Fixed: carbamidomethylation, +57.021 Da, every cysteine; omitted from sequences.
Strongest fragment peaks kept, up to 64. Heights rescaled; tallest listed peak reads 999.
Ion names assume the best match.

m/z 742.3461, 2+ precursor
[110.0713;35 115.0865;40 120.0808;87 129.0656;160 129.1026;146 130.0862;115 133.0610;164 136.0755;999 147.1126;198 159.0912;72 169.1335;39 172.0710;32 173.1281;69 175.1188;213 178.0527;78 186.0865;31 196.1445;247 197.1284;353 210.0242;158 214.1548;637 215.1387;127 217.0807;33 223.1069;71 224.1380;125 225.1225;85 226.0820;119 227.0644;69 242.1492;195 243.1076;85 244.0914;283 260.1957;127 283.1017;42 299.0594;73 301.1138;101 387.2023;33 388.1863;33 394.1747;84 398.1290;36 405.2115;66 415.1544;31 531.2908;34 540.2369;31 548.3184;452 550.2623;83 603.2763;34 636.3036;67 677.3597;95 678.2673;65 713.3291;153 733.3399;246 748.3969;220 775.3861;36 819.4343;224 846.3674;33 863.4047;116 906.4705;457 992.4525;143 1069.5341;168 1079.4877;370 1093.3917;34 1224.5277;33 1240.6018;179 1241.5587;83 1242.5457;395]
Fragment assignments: {"136.0755": "immonium Y", "172.0710": "internal-GN", "175.1188": "y1", "186.0865": "internal-QG", "226.0820": "b2-H2O", "227.0644": "b2-NH3", "244.0914": "b2", "283.1017": "b3-H2O", "301.1138": "b3", "398.1290": "b4-NH3", "415.1544": "b4", "531.2908": "y4-NH3", "548.3184": "y4", "677.3597": "y5", "733.3399": "p-H2O++", "748.3969": "y6", "819.4343": "y7", "906.4705": "y8", "1069.5341": "y9", "1240.6018": "y11"}
Likeliest peptide: DQGNYSAAEPLYR - confident, 99%
Modified residues: none
Elemental formula: C64H94N18O23
Calculated mass: 1482.6739 Da
Explained intensity: 43%
Cleavages seen: 9 of 12
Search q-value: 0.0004
Stretches of unproven order: D1-Q2, P10-Y12

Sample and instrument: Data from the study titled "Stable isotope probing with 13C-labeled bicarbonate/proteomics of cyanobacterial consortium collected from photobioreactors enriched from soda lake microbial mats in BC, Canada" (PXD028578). The biological source of the sample is Phormidium sp. OSCR. Sample details: material: cell pellet; treatment: 13C-bicarbonate (2% 13C); setting: stirred photobioreactor, 16:8 h light:dark. Proteins were digested with trypsin. Spectra from Q Exactive, fragmentation method HCD.